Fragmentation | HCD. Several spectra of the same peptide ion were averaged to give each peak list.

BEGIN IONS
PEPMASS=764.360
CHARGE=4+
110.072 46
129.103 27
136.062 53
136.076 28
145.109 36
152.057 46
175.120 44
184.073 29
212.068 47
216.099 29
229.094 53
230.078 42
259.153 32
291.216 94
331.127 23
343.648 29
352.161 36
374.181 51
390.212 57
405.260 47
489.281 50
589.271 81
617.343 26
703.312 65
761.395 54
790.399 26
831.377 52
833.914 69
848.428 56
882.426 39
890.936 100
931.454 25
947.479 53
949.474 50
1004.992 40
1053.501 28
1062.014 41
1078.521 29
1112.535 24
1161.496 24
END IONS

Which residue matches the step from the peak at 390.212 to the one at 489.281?
The spacing of 99.069 matches valine (V), whose residue mass is 99.068.

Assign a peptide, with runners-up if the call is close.
[+144.1021]-NDTNNQTNDLNSNK[+144.1021]DETSGSQVTNR
Probability correct: 99%

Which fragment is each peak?
145.109	whole tag
175.120	y1
216.099	int TN
229.094	int NN
230.078	int ND
259.153	b1
331.127	int DTN
374.181	b2
390.212	y3
489.281	y4
589.271	b4
617.343	y5
703.312	b5
761.395	y7
790.399	y13++
831.377	b6
833.914	y14++
848.428	y8
882.426	y15-NH3++
890.936	y15++
931.454	b14++
947.479	y16++
949.474	y9
1004.992	y17++
1062.014	y18++
1078.521	y10
1112.535	y19++
1161.496	b9

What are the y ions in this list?
y1, y3, y4, y5, y7, y8, y9, y10, y13, y14, y15, y16, y17, y18 and y19.

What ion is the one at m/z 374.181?
You are looking at b2 at m/z 374.181, which corresponds to the first 2 residues (ND), charge 1+.